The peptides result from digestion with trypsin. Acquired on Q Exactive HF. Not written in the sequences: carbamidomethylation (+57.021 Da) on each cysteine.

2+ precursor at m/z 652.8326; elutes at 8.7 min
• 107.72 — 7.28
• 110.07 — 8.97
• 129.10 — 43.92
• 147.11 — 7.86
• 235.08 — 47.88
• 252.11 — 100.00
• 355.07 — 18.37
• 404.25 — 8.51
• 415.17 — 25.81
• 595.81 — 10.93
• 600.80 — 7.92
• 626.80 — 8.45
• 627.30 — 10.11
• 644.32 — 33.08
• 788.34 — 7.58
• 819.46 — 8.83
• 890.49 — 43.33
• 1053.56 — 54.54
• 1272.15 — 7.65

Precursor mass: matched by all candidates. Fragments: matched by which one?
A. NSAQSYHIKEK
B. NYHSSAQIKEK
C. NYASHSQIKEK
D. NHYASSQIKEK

Choice D, NHYASSQIKEK.

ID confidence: 0.99
Annotated peaks: imm(H) 110.07, y1-H2O+ 129.10, y1+ 147.11, b2-NH3+ 235.08, b2+ 252.11, y3+ 404.25, b3+ 415.17, y10++ 595.81, parent-NH3++ 644.32, b7+ 788.34, y7+ 819.46, y8+ 890.49, y9+ 1053.56